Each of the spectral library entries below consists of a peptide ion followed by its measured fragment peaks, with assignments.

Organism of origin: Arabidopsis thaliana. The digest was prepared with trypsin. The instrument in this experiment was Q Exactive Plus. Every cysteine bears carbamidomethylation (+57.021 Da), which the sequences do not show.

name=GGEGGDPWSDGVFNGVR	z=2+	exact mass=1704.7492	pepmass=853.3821
#mz, Relative intensity, annotation
120.081, 5, imm. F
129.102, 6, 
136.075, 4, 
159.092, 6, imm. W
159.113, 5, 
175.118, 10, y1
178.053, 13, 
187.071, 7, internal GE
210.025, 26, 
244.092, 11, b3
256.145, 11, internal PW-CO
272.175, 7, 
284.138, 13, internal PW
301.114, 5, b4
331.210, 6, y3
341.109, 6, 
359.120, 5, internal EGGD
398.130, 6, 
409.146, 5, 
437.143, 4, 
445.251, 10, y4
455.150, 12, b6-H2O
473.162, 11, b6
486.197, 9, internal DPWS
592.318, 23, y5
608.304, 6, y11-H2O++
617.304, 27, y11++
685.404, 4, 
748.410, 35, y7
756.294, 9, b8
798.489, 6, 
863.435, 23, y8
950.468, 54, y9
1136.546, 18, y10
1216.592, 4, 
1233.599, 100, y11
1348.627, 5, y12
1405.640, 5, y13
1406.705, 4, 
1462.677, 4, y14
Est. probability: 0.99